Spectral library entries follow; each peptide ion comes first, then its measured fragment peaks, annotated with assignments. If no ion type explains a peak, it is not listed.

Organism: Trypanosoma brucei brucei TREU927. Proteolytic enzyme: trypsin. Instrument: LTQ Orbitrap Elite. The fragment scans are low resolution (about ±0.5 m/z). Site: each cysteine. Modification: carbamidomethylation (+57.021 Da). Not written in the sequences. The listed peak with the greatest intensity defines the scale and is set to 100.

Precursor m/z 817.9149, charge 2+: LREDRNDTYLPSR
399.29|3 b3
514.28|14 b4
731.10|22 b12^2+
736.43|25 y6
737.48|9 y6 isotope
766.46|3 b6-H2O
784.57|5 b6
785.55|2 b6 isotope
809.06|100 precursor-H2O^2+
851.61|4 y7
881.46|8 b7-H2O
899.50|8 b7
900.54|4 b7 isotope
1121.60|6 y9
1122.72|3 y9 isotope
1236.65|5 y10
1237.74|2 y10 isotope
ID confidence: 0.99

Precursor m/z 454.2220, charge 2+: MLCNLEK
147.04|4 y1
217.08|59 a2
245.04|26 b2
258.17|2 y2-H2O
276.21|4 y2
388.84|8 y6^2+
405.12|6 b3
503.26|8 y4
504.24|2 y4 isotope
632.39|3 b5
646.25|3 y5-NH3
663.28|100 y5
664.30|30 y5 isotope
761.23|5 b6
776.39|26 y6
777.37|8 y6 isotope
ID confidence: 0.99

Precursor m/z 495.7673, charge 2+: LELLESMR
175.11|4 y1
215.10|33 a2
243.11|77 b2
306.24|5 y2
356.26|31 b3
357.26|2 b3 isotope
374.86|8 y6^2+
393.23|15 y3
394.12|3 y3 isotope
441.41|9 a4
451.42|2 b4-H2O
469.38|16 b4
470.45|3 b4 isotope
486.98|21 precursor-H2O^2+
522.29|41 y4
523.31|6 y4 isotope
598.55|9 b5
599.61|3 b5 isotope
635.43|38 y5
636.40|9 y5 isotope
748.52|100 y6
749.47|34 y6 isotope
877.59|4 y7
878.51|2 y7 isotope
ID confidence: 0.99

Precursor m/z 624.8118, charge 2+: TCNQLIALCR
262.08|17 b2
335.09|27 y2
376.15|4 b3
448.25|33 y3
449.25|9 y3 isotope
487.26|5 b4-NH3
494.43|6 y8^2+
504.29|18 b4
519.25|100 y4
520.26|22 y4 isotope
574.46|7 y9^2+
599.30|14 b5-H2O
600.26|18 b5-NH3
601.39|8 b5-NH3 isotope
616.02|37 precursor-H2O^2+
632.33|46 y5
633.39|12 y5 isotope
712.33|8 b6-H2O
713.36|17 b6-NH3
714.37|4 b6-NH3 isotope
730.28|29 b6
731.37|11 b6 isotope
745.44|29 y6
746.49|6 y6 isotope
783.35|9 b7-H2O
801.35|8 b7
873.58|13 y7
874.44|4 y7 isotope
914.41|11 b8
915.48|5 b8 isotope
987.58|38 y8
988.50|18 y8 isotope
1074.57|4 b9
ID confidence: 0.99

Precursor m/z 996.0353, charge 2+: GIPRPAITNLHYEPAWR
424.31|12 b4
512.21|25 y4-NH3
529.30|91 y4
530.35|18 y4 isotope
732.02|22 b13^2+
784.72|27 y13^2+
816.18|10 b15^2+
821.44|15 y6
958.48|25 y7
987.43|32 precursor-H2O^2+
1005.68|14 a10
1033.66|9 b10
1071.63|11 y8
1170.78|23 b11
1171.84|12 b11 isotope
1185.75|11 y9
1333.83|13 b12
1462.83|100 b13
1463.85|82 b13 isotope
1567.88|44 y13
1568.95|45 y13 isotope
1817.05|16 b16
1818.15|15 b16 isotope
ID confidence: 0.99